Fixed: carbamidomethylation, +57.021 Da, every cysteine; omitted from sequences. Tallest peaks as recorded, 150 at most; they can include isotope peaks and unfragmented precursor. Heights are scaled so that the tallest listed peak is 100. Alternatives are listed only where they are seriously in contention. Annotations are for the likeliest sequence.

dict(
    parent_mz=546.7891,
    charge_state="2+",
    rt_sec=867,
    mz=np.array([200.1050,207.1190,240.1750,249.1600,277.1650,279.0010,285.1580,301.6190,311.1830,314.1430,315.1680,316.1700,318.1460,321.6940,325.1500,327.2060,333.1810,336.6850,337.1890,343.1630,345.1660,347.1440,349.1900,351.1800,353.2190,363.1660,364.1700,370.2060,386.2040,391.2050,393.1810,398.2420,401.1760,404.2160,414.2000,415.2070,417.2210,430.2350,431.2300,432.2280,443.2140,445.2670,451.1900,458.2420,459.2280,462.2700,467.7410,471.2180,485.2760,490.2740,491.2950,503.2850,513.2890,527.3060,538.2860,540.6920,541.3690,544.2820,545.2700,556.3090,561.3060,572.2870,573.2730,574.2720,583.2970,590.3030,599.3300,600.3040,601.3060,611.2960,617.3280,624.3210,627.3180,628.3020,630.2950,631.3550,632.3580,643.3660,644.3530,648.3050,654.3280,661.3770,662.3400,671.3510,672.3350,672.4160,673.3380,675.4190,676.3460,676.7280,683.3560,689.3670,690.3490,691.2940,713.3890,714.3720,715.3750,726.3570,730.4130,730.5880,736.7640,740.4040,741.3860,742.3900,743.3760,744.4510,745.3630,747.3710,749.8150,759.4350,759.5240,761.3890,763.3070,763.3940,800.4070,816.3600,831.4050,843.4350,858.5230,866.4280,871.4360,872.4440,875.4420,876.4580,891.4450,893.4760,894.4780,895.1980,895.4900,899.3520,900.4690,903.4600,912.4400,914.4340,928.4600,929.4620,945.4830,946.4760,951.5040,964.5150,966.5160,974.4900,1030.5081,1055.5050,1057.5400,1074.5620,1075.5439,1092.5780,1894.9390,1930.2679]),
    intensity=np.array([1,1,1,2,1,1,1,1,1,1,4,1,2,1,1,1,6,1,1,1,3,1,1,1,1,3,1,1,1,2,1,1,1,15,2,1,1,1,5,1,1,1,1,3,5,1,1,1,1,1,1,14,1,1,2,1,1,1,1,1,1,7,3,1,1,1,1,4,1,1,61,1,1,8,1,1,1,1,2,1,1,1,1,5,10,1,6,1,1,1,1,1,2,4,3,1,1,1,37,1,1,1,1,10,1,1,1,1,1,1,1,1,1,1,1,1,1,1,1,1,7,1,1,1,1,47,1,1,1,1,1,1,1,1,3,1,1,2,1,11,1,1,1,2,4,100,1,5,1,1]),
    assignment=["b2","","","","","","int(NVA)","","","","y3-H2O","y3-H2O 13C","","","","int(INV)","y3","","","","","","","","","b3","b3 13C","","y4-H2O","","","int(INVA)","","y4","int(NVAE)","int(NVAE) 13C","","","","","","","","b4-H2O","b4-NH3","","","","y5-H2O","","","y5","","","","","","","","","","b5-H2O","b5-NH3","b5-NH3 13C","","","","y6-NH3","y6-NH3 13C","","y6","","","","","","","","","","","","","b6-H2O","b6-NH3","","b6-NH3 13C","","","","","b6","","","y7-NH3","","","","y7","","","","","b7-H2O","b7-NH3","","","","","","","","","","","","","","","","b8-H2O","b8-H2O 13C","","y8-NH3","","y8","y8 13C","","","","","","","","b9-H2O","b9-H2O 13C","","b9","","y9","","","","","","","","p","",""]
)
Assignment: QAYINVAEGK
Confidence: 99%
PTMs: none
Monoisotopic mass: 1091.5611 Da
Intensity explained: 59%
Cleavages seen: 8 of 9
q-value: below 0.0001
Observed mass: 1091.564 Da
Residues whose order the peaks leave open: E8-G9

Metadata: In terms of species, the sample is from Phytophthora nicotianae. Sample details: material: zoospore flagella membrane fraction; time: zoospore stage; medium: V8 liquid medium, then 2% water agar for 7 days, zoospores released in water; extract: membrane-enriched (Mem-PER), SDS-PAGE gel band in-gel tryptic digest. Digestion was done with trypsin. Note that the instrument was timsTOF Pro.